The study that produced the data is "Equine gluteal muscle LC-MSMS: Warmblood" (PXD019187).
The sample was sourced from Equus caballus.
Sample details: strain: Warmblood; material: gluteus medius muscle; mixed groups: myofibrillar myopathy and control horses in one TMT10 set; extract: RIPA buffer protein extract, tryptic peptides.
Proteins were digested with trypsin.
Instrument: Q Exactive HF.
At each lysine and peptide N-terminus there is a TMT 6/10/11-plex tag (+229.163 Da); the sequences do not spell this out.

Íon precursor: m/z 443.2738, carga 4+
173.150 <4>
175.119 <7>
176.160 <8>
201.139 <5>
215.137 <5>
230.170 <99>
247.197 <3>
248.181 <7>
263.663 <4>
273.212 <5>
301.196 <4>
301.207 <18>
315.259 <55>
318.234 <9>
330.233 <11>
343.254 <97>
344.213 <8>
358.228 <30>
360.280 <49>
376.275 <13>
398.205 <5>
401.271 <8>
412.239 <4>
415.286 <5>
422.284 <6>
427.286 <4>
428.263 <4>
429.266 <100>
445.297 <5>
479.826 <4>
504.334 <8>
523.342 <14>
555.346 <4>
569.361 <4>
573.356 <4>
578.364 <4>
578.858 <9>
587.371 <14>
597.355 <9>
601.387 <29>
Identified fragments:
230.170 → whole tag
273.212 → a1
301.196 → y3(2+)
301.207 → b1
376.275 → y1
401.271 → a2
412.239 → b2-NH3
429.266 → b2
479.826 → y4(2+)
504.334 → y2
523.342 → y5(2+)
555.346 → int(QSK-H2O)
569.361 → a4
573.356 → int(QSK)
578.364 → y6-H2O(2+)
578.858 → y6-NH3(2+)
587.371 → y6(2+)
597.355 → b4
601.387 → y3
Assignment: AQPAQSKPQK [99%]
Modified residues: only the fixed ones; Chemical formula: C70[13C]12H139N18[15N]3O21; Monoisotopic mass: 1769.0768 Da; Backbone bonds with an ion: 8 of 9; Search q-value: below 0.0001; From protein: PDZ and LIM domain protein 7 (PDLIM7, A0A5F5PGQ0); Position in protein: 102-111; Organism: Equus caballus; Neutral mass: 1769.066 Da